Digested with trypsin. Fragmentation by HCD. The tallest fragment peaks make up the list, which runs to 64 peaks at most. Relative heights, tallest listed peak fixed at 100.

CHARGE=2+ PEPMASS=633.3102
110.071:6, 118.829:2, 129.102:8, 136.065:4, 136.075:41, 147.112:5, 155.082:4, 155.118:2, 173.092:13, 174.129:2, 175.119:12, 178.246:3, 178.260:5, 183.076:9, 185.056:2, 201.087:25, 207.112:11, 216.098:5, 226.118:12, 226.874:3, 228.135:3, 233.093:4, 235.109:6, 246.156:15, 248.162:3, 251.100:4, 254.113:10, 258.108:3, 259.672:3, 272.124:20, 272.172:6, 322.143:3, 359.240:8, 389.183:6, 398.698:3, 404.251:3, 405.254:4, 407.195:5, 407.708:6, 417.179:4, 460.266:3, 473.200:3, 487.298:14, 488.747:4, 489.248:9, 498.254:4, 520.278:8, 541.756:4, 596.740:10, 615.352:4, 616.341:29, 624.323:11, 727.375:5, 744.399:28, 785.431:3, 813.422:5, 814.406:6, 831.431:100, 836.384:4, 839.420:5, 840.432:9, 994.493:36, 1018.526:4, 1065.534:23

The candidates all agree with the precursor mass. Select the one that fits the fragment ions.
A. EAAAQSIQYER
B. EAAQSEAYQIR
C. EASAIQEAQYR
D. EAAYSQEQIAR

The peptide is EAAYSQEQIAR (D). Matched b and y fragment ions: 5 for A, 5 for B, 3 for C and 11 for D.

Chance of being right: 0.99
Fragment matches:
136.075,imm Y
173.092,a2
175.119,y1
183.076,b2-H2O
201.087,b2
207.112,int AY-CO
216.098,int SQ
233.093,int YS-H2O
235.109,int AY
246.156,y2
251.100,int YS
254.113,b3-H2O
258.108,int QE
272.124,b3
359.240,y3
407.708,y7-NH3 2+
417.179,b4-H2O
473.200,int SQEQ
487.298,y4
488.747,y8-H2O 2+
616.341,y5
727.375,y6-NH3
744.399,y6
813.422,y7-H2O
814.406,y7-NH3
831.431,y7
994.493,y8
1065.534,y9